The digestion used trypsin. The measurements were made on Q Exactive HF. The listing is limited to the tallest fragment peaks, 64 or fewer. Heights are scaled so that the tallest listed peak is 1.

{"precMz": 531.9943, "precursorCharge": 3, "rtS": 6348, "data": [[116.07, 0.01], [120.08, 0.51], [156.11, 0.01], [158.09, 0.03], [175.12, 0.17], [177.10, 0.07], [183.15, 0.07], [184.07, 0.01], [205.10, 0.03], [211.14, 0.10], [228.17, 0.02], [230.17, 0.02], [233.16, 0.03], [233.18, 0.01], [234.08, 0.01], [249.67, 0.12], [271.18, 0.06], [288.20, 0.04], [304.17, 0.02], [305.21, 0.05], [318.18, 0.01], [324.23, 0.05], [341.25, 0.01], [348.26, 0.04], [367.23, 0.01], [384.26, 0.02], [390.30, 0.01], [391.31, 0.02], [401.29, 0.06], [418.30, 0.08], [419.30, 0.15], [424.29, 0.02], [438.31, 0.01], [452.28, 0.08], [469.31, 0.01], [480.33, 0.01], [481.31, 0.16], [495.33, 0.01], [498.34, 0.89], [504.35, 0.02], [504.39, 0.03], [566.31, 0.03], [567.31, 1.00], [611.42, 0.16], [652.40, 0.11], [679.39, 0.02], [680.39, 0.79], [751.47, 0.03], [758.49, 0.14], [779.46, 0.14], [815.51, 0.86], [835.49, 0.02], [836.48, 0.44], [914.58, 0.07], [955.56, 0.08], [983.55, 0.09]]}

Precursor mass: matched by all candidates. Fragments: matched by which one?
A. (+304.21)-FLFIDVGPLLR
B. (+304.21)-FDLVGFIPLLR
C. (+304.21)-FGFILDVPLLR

The answer is B.

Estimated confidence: firm, 99%
Fragment ions:
ion	m/z
y1	175.12
y2	288.20
y3	401.29
y4	498.34
y4 2+	249.67
y5	611.42
y6	758.49
y7	815.51
y8	914.58
b1	452.28
b2	567.31
b3	680.39
b4	779.46
b5	836.48
b6	983.55
y1-NH3	158.09
y2-NH3	271.18
y3-NH3	384.26
y4-H2O	480.33
y4-NH3	481.31
a1	424.29
a3	652.40
a4	751.47
a6	955.56
int GF-CO	177.10
int IP-CO	183.15
int GF	205.10
int IP	211.14
int VGF	304.17
int GFI	318.18
int IPL	324.23
F immonium	120.08
whole tag	305.21